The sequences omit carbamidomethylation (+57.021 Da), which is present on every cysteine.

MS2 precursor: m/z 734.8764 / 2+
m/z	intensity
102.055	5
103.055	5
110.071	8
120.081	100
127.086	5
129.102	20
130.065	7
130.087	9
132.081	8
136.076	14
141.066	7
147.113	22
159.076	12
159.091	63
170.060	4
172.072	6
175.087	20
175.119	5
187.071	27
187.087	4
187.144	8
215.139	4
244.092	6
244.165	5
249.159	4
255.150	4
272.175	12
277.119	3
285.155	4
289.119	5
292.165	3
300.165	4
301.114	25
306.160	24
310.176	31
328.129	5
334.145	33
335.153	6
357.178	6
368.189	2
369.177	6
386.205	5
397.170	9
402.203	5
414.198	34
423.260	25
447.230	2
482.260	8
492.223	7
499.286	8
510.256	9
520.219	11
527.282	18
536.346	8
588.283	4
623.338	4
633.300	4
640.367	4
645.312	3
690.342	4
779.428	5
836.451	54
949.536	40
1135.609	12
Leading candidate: GEFWLGNEIIYK (confidence 0.99)
Formula: C71H101N15O19 | Theoretical neutral mass: 1467.7398 Da | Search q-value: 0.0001 | Species: Dreissena polymorpha | Precursor neutral mass: 1467.738 Da | Residues whose order the peaks leave open: G1-E2, N7-E8
Labelled peaks: imm. E = 102.055, imm. F = 120.081, y1-H2O = 129.102, y1-NH3 = 130.087, imm. Y = 136.076, y1 = 147.113, a2 = 159.076, imm. W = 159.091, internal GN = 172.072, b2 = 187.071, internal NE = 244.092, internal EF = 277.119, internal LGN = 285.155, y2-H2O = 292.165, internal GNE = 301.114, y2 = 310.176, internal NEI = 357.178, internal LGNE = 414.198, y3 = 423.260, a4 = 492.223, b4 = 520.219, y4 = 536.346, b5 = 633.300, y6 = 779.428, y7 = 836.451, y8 = 949.536, y9 = 1135.609

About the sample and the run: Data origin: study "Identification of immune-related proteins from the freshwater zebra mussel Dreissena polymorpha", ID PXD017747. Organism: Dreissena polymorpha. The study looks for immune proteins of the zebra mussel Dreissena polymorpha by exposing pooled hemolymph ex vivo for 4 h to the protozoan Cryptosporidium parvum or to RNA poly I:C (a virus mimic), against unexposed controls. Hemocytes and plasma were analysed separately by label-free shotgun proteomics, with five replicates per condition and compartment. Digested with trypsin. Data were collected on Q Exactive HF.